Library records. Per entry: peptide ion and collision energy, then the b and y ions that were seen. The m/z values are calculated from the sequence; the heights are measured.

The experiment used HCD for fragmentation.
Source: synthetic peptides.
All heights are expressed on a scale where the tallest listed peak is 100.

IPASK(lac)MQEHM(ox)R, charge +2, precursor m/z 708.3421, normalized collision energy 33
-----
m=175.1190 h=12 (y1)
m=211.1441 h=20 (b2)
m=282.1812 h=7 (b3)
m=322.1544 h=9 (y2)
m=369.2133 h=4 (b4)
m=459.2133 h=12 (y3)
m=567.7552 h=22 (y8 2+)
m=569.3293 h=4 (b5)
m=588.2559 h=10 (y4)
m=603.2737 h=9 (y9 2+)
m=651.8001 h=100 (y10 2+)
m=700.3698 h=2 (b6)
m=716.3145 h=15 (y5)
m=828.4284 h=3 (b7)
m=847.3549 h=25 (y6)
m=957.4710 h=1 (b8)
m=1047.4711 h=10 (y7)
m=1094.5299 h=2 (b9)
m=1134.5031 h=23 (y8)
m=1205.5402 h=26 (y9)
m=1302.5929 h=9 (y10)
-----

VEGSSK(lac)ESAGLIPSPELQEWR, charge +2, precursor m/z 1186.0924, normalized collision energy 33
-----
m=175.1190 h=4 (y1)
m=229.1183 h=2 (b2)
m=286.1397 h=2 (b3)
m=361.1983 h=10 (y2)
m=373.1718 h=1 (b4)
m=490.2408 h=3 (y3)
m=618.2994 h=2 (y4)
m=731.3835 h=6 (y5)
m=789.3625 h=2 (b7)
m=860.4261 h=1 (y6)
m=876.3945 h=1 (b8)
m=947.4316 h=1 (b9)
m=957.4789 h=10 (y7)
m=1004.4531 h=3 (b10)
m=1044.5109 h=4 (y8)
m=1117.5371 h=1 (b11)
m=1141.5636 h=100 (y9)
m=1230.6212 h=1 (b12)
m=1254.6477 h=19 (y10)
m=1367.7318 h=6 (y11)
m=1424.7533 h=17 (y12)
m=1495.7904 h=6 (y13)
m=1582.8224 h=9 (y14)
m=1711.8650 h=3 (y15)
-----

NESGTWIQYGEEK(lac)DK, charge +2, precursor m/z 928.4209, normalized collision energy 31
-----
m=147.1128 h=37 (y1)
m=244.0928 h=99 (b2)
m=262.1397 h=26 (y2)
m=331.1248 h=19 (b3)
m=388.1463 h=7 (b4)
m=462.2558 h=45 (y3)
m=489.1940 h=46 (b5)
m=591.2878 h=38 (y9 2+)
m=591.2985 h=38 (y4)
m=675.2733 h=32 (b6)
m=684.3275 h=5 (y10 2+)
m=720.3410 h=18 (y5)
m=763.3621 h=1 (y12 2+)
m=777.3625 h=70 (y6)
m=788.3574 h=9 (b7)
m=855.3681 h=2 (b14 2+)
m=916.4159 h=6 (b8)
m=940.4258 h=71 (y7)
m=1068.4844 h=71 (y8)
m=1079.4792 h=2 (b9)
m=1181.5685 h=100 (y9)
m=1265.5433 h=1 (b11)
m=1367.6478 h=16 (y10)
m=1468.6954 h=7 (y11)
m=1525.7169 h=14 (y12)
m=1594.7020 h=8 (b13)
m=1612.7489 h=8 (y13)
-----

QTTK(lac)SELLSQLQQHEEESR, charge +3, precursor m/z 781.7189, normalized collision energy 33
-----
m=175.1190 h=78 (y1)
m=230.1135 h=38 (b2)
m=262.1510 h=67 (y2)
m=331.1612 h=15 (b3)
m=391.1936 h=27 (y3)
m=393.6725 h=15 (y6 2+)
m=520.2361 h=40 (y4)
m=531.2773 h=11 (b4)
m=578.2731 h=21 (y9 2+)
m=649.2787 h=56 (y5)
m=685.8184 h=70 (y11 2+)
m=742.3604 h=62 (y12 2+)
m=747.3519 h=6 (b6)
m=779.4096 h=8 (b13 2+)
m=786.3376 h=99 (y6)
m=798.9025 h=30 (y13 2+)
m=860.4360 h=9 (b7)
m=863.4238 h=26 (y14 2+)
m=906.9398 h=62 (y15 2+)
m=914.3962 h=74 (y7)
m=1006.9978 h=13 (y16 2+)
m=1042.4548 h=100 (y8)
m=1057.5216 h=18 (y17 2+)
m=1155.5389 h=80 (y9)
m=1283.5974 h=29 (y10)
m=1370.6295 h=91 (y11)
m=1483.7135 h=16 (y12)
-----

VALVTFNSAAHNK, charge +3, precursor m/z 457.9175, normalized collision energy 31
-----
m=147.1128 h=40 (y1)
m=171.1128 h=100 (b2)
m=261.1557 h=56 (y2)
m=284.1969 h=83 (b3)
m=371.1855 h=1 (y7 2+)
m=383.2653 h=4 (b4)
m=398.2146 h=24 (y3)
m=444.7198 h=18 (y8 2+)
m=469.2518 h=25 (y4)
m=484.3130 h=1 (b5)
m=495.2436 h=36 (y9 2+)
m=540.2889 h=11 (y5)
m=544.7778 h=19 (y10 2+)
m=601.3198 h=8 (y11 2+)
m=613.3198 h=9 (b12 2+)
m=627.3209 h=32 (y6)
m=636.8384 h=7 (y12 2+)
m=741.3638 h=39 (y7)
m=832.4564 h=10 (b8)
m=888.4323 h=25 (y8)
m=989.4799 h=32 (y9)
m=1088.5483 h=4 (y10)
-----

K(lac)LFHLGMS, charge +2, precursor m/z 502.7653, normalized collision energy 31
-----
m=106.0499 h=100 (y1)
m=237.0903 h=25 (y2)
m=294.1118 h=6 (y3)
m=299.6710 h=1 (b4 2+)
m=314.2074 h=19 (b2)
m=356.2130 h=14 (b5 2+)
m=384.7238 h=32 (b6 2+)
m=407.1959 h=9 (y4)
m=450.2440 h=8 (b7 2+)
m=461.2758 h=32 (b3)
m=544.2548 h=17 (y5)
m=598.3348 h=19 (b4)
m=691.3232 h=15 (y6)
m=711.4188 h=10 (b5)
m=768.4403 h=43 (b6)
m=804.4073 h=6 (y7)
m=899.4808 h=5 (b7)
-----

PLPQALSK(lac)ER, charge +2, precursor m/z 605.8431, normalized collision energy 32
-----
m=175.1190 h=43 (y1)
m=211.1441 h=23 (b2)
m=304.1616 h=3 (y2)
m=308.1969 h=1 (b3)
m=352.7005 h=1 (y5 2+)
m=388.2191 h=2 (y6 2+)
m=436.2554 h=1 (b4)
m=452.2484 h=4 (y7 2+)
m=500.7747 h=100 (y8 2+)
m=504.2776 h=6 (y3)
m=507.2926 h=2 (b5)
m=557.3168 h=5 (y9 2+)
m=591.3097 h=19 (y4)
m=704.3937 h=19 (y5)
m=775.4308 h=42 (y6)
m=903.4894 h=14 (y7)
m=1000.5422 h=52 (y8)
m=1036.5674 h=1 (b9)
m=1113.6262 h=2 (y9)
-----

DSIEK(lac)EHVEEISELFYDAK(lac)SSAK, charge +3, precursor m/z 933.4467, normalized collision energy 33
-----
m=147.1128 h=15 (y1)
m=203.0663 h=9 (b2)
m=218.1499 h=10 (y2)
m=305.1819 h=21 (y3)
m=316.1503 h=10 (b3)
m=392.2140 h=55 (y4)
m=445.1929 h=6 (b4)
m=456.2089 h=2 (b7 2+)
m=570.2644 h=3 (b9 2+)
m=592.3301 h=23 (y5)
m=634.7857 h=22 (b10 2+)
m=645.3090 h=4 (b5)
m=663.3672 h=42 (y6)
m=691.3277 h=7 (b11 2+)
m=734.8438 h=7 (b12 2+)
m=774.3516 h=7 (b6)
m=778.3941 h=66 (y7)
m=911.4105 h=16 (b7)
m=941.4575 h=100 (y8)
m=944.4647 h=3 (y16 2+)
m=1010.4789 h=19 (b8)
m=1068.4865 h=3 (b17 2+)
m=1088.5259 h=88 (y9)
m=1139.5215 h=26 (b9)
m=1177.5735 h=3 (y19 2+)
m=1201.6100 h=22 (y10)
m=1268.5641 h=73 (b10)
m=1330.6525 h=5 (y11)
m=1381.6482 h=27 (b11)
m=1417.6846 h=11 (y12)
m=1468.6802 h=9 (b12)
m=1597.7228 h=14 (b13)
m=1710.8069 h=6 (b14)
-----

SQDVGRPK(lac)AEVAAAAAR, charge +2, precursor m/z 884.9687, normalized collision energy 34
-----
m=175.1190 h=59 (y1)
m=216.0979 h=8 (b2)
m=331.1248 h=20 (b3)
m=563.8144 h=11 (y11 2+)
m=620.3200 h=8 (b11 2+)
m=629.3729 h=12 (y7)
m=643.3158 h=13 (b6)
m=655.8386 h=10 (b12 2+)
m=719.9099 h=100 (y14 2+)
m=829.4526 h=10 (y9)
m=1126.6215 h=49 (y11)
m=1140.5643 h=14 (b10)
m=1594.8184 h=7 (b16)
-----

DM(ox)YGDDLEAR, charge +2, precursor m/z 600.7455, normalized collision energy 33
-----
m=175.1190 h=41 (y1)
m=246.1561 h=24 (y2)
m=263.0696 h=46 (b2)
m=375.1987 h=7 (y3)
m=426.1329 h=4 (b3)
m=488.2827 h=21 (y4)
m=603.3097 h=23 (y5)
m=718.3366 h=12 (y6)
m=775.3581 h=78 (y7)
m=938.4214 h=100 (y8)
m=1026.3721 h=2 (b9)
-----

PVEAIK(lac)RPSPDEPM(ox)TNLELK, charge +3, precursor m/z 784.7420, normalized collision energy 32
-----
m=147.1128 h=48 (y1)
m=195.1234 h=3 (y3 2+)
m=197.1284 h=42 (b2)
m=260.1969 h=26 (y2)
m=326.1711 h=18 (b3)
m=389.2395 h=14 (y3)
m=397.2082 h=8 (b4)
m=432.7284 h=1 (y7 2+)
m=433.7584 h=4 (b7 2+)
m=481.2548 h=6 (y8 2+)
m=502.3235 h=3 (y4)
m=525.8007 h=1 (b9 2+)
m=545.7761 h=3 (y9 2+)
m=574.3271 h=1 (b10 2+)
m=603.2896 h=1 (y10 2+)
m=616.3665 h=30 (y5)
m=631.8406 h=6 (b11 2+)
m=696.3619 h=7 (b12 2+)
m=717.4141 h=3 (y6)
m=743.8583 h=7 (y13 2+)
m=744.8883 h=5 (b13 2+)
m=818.4060 h=2 (b14 2+)
m=821.9089 h=1 (y14 2+)
m=866.5094 h=1 (b7)
m=921.9669 h=6 (y15 2+)
m=961.5023 h=7 (y8)
m=978.5090 h=5 (y16 2+)
m=982.4933 h=4 (b17 2+)
m=1014.0275 h=16 (y17 2+)
m=1050.5942 h=8 (b9)
m=1078.5488 h=25 (y18 2+)
m=1090.5449 h=100 (y9)
m=1103.5566 h=1 (b19 2+)
m=1128.0830 h=10 (y19 2+)
m=1391.7166 h=1 (b12)
m=1642.8105 h=1 (y14)
-----

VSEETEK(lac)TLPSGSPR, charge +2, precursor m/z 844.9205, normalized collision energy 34
-----
m=175.1190 h=17 (y1)
m=187.1077 h=4 (b2)
m=272.1717 h=10 (y2)
m=316.1503 h=4 (b3)
m=359.2037 h=7 (y3)
m=416.2252 h=3 (y4)
m=445.1929 h=2 (b4)
m=503.2572 h=5 (y5)
m=600.3100 h=100 (y6)
m=675.2832 h=2 (b6)
m=713.3940 h=25 (y7)
m=814.4418 h=48 (y8)
m=976.4470 h=2 (b8)
m=1014.5579 h=29 (y9)
m=1143.6005 h=21 (y10)
m=1244.6481 h=22 (y11)
m=1373.6907 h=8 (y12)
m=1502.7333 h=2 (y13)
-----